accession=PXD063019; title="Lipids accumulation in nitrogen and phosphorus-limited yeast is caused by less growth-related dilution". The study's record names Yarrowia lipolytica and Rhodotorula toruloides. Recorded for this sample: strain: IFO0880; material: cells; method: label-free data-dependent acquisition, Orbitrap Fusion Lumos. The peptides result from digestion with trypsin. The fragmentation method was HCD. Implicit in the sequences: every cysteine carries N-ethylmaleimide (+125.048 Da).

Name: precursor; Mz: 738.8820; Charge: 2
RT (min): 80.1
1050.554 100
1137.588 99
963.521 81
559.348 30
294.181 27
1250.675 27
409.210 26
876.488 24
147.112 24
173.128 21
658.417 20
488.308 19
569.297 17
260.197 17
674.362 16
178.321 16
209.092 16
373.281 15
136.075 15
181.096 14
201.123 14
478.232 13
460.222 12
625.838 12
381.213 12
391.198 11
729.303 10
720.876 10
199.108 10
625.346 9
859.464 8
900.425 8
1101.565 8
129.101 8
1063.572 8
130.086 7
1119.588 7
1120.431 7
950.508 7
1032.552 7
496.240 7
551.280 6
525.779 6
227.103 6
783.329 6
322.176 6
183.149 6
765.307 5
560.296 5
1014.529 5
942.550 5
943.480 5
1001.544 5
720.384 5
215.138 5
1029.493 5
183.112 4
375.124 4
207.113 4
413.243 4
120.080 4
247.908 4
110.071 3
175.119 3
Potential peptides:
1. EPLSSSW(+31.99)VADLLK, probable, 90%
Modifications: dioxidation on W7
Chemical formula: C66H105N15O23
Theoretical neutral mass: 1475.7508 Da
Precursor mass error: -0.9 ppm
Matched intensity: 72%
Bonds covered: 12 of 12
Ion assignments: y1-18 129.10, y1-17 130.09, y1 147.11, LS-28 internal 173.13, LS-18 internal 183.11, a2 199.11, LS internal 201.12, b2-18 209.09, b2 227.10, y2 260.20, b3-18 322.18, y3 373.28, b4-18 409.21, ADLL internal 413.24, y4 488.31, b5-18 496.24, y9^2 525.78, y5 559.35, y10-18^2 560.30, y10^2 569.30, y11^2 625.84, y6 658.42, y12^2 674.36, y7-17 859.46, y7 876.49, b8-18 900.43, y8 963.52, y9-18 1032.55, y9 1050.55, y10-18 1119.59, y10 1137.59, y11 1250.68